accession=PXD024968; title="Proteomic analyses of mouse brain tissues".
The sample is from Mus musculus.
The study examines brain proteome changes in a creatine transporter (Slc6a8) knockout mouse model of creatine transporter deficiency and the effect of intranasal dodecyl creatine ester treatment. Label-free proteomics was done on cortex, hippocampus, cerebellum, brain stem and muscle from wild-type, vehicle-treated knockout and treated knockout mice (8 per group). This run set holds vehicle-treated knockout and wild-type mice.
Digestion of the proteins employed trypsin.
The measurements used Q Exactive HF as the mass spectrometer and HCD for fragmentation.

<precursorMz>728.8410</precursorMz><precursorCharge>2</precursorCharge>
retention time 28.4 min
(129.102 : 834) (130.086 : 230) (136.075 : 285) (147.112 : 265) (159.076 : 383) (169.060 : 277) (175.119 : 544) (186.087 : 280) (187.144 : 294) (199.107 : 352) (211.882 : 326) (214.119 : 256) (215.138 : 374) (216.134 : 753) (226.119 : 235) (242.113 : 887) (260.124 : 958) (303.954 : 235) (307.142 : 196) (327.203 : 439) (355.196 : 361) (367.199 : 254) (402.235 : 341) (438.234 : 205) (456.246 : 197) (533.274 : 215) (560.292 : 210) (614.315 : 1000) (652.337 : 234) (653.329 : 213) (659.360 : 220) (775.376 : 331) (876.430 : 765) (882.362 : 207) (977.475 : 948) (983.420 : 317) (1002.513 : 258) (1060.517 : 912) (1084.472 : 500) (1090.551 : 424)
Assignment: TGTLTTNQM[Oxidation]SVC[Carbamidomethyl]K - almost certain, 99%
Theoretical neutral mass: 1455.6698 Da
Error: -1.6 ppm
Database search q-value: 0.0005
Observed mass: 1455.667 Da
Order not shown by the fragments: T1-G2, T6-V11
Peaks accounted for: 129.102 [y1-H2O], 130.086 [y1-NH3], 147.112 [y1], 159.076 [b2], 242.113 [b3-H2O], 260.124 [b3], 307.142 [y2], 355.196 [b4-H2O], 456.246 [b5-H2O], 983.420 [y8], 1084.472 [y9]